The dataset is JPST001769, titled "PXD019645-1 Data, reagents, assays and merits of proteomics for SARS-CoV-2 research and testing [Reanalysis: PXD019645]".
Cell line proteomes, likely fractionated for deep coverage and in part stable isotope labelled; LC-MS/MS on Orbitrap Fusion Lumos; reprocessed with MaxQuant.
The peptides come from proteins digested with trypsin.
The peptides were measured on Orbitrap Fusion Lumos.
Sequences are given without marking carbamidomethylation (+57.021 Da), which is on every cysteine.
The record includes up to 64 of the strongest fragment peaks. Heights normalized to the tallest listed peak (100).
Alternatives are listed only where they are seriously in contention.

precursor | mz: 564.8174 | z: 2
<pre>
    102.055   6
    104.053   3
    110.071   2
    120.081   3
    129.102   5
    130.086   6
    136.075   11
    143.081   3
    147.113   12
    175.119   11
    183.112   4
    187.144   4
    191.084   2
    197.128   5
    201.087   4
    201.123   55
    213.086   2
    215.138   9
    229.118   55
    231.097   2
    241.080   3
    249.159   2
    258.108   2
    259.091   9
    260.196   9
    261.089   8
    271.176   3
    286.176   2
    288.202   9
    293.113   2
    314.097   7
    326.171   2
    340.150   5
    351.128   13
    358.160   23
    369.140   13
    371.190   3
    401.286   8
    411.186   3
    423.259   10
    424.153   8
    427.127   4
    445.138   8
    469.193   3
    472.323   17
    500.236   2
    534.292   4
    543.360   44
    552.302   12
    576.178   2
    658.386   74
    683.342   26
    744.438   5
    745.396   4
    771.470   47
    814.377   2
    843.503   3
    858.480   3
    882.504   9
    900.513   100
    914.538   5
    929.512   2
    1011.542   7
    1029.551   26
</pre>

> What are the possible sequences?
VEEIDAAILR (confident)

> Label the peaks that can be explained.
102.055  imm. E
143.081  AA internal
175.119  y1
201.123  a2
229.118  b2
231.097  EE-CO internal
241.080  EE-H2O internal
258.108  DAA internal
259.091  EE internal
271.176  y2-NH3
288.202  y2
340.150  b3-H2O
358.160  b3
371.190  IDAA internal
401.286  y3
472.323  y4
543.360  y5
658.386  y6
771.470  y7
882.504  y8-H2O
900.513  y8
1011.542  y9-H2O
1029.551  y9

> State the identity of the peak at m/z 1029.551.
The peak at m/z 1029.551 belongs to y9, i.e. the last 9 residues (EEIDAAILR), charge 1+.